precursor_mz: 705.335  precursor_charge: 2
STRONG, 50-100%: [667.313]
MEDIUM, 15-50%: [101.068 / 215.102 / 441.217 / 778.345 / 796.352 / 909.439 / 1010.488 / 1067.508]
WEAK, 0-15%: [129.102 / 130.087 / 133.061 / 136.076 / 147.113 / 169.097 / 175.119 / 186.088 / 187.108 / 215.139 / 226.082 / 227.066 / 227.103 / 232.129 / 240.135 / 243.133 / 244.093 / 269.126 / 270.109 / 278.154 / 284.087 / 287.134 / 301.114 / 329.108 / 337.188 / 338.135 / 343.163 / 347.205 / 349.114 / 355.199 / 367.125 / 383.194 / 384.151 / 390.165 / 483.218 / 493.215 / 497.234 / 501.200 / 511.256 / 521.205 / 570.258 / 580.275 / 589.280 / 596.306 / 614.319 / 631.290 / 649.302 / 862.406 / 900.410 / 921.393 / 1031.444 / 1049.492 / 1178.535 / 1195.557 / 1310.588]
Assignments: [(147.113, "y1"), (278.154, "y2"), (441.217, "y3"), (570.258, "y4"), (667.313, "y5"), (796.352, "y6"), (909.439, "y7"), (1010.488, "y8"), (1067.508, "y9"), (1195.557, "y10"), (1310.588, "y11"), (215.102, "b2"), (343.163, "b3"), (614.319, "b6"), (129.102, "y1-H2O"), (130.087, "y1-NH3"), (649.302, "y5-H2O"), (778.345, "y6-H2O"), (390.165, "y6-NH3^2"), (497.234, "y8-NH3^2"), (1049.492, "y9-H2O"), (1178.535, "y10-NH3"), (589.280, "y10-H2O^2"), (483.218, "b5-H2O"), (596.306, "b6-H2O"), (187.108, "a2"), (186.088, "int QG"), (215.139, "int TL"), (227.103, "int EP"), (243.133, "int LE"), (244.093, "int DQ"), (269.126, "int QGT-H2O"), (287.134, "int QGT"), (301.114, "int DQG"), (521.205, "int PEYM"), (136.076, "immonium Y")]
Candidate: VDQGTLEPEYMK (prob. 0.99)
Modified residues: none
Cleavages seen: 11 of 11
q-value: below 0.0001
Protein's organism: Sordaria macrospora
Observed mass: 1408.655 Da

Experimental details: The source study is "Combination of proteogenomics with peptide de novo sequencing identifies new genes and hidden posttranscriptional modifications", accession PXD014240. Source organism: Sordaria macrospora. Sample conditions: strain: R19027 (wild type); genotype: wild type; genome: PRJNA391581; material: mycelium; time: 7 days; medium: BMM liquid medium; method: trypsin digestion, pH 8. Peptides were produced with trypsin as the protease.